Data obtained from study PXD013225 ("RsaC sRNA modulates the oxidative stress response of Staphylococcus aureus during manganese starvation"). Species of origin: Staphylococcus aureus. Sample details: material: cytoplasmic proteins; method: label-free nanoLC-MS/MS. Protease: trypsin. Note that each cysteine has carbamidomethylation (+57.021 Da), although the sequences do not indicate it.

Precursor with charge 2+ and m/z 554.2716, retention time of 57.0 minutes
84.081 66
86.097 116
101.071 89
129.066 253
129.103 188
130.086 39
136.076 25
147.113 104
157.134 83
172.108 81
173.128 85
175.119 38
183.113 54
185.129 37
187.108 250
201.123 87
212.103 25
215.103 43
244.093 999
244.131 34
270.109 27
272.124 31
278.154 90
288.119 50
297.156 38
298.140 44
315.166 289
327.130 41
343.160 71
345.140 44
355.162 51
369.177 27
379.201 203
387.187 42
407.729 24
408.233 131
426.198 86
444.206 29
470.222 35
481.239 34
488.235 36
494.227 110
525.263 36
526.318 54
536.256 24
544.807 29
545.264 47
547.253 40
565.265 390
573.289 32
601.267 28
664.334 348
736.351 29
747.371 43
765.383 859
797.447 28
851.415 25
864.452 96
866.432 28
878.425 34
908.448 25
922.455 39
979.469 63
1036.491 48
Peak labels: 84.08 -> immonium K-NH3, 101.07 -> a(2), 129.07 -> b(2), 129.10 -> y(1)-H2O, 130.09 -> y(1)-NH3, 147.11 -> y(1), 173.13 -> internal-VT-CO, 183.11 -> internal-VT-H2O, 187.11 -> internal-DV-CO, 201.12 -> internal-VT, 215.10 -> internal-DV, 244.09 -> b(3), 270.11 -> internal-ADT-H2O, 272.12 -> internal-GDV, 278.15 -> y(2), 288.12 -> internal-ADT, 315.17 -> a(4), 343.16 -> b(4), 379.20 -> y(3), 387.19 -> internal-TVAD, 426.20 -> b(5)-H2O, 444.21 -> b(5), 481.24 -> y(9)-H2O^2, 494.23 -> y(4), 525.26 -> b(6)-H2O, 545.26 -> p-H2O^2, 547.25 -> y(5)-H2O, 565.27 -> y(5), 664.33 -> y(6), 747.37 -> y(7)-H2O, 765.38 -> y(7), 864.45 -> y(8), 979.47 -> y(9), 1036.49 -> y(10)
Potential peptides: {"AGDVTVADTMK": 0.99}
PTMs: none | Molecular formula: C45H78N12O18S | Calculated mass: 1106.5278 Da | Precursor error: +0.8 ppm | Bond coverage: 10 of 10 | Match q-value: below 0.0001 | Taxon: Staphylococcus aureus | Measured neutral mass: 1106.529 Da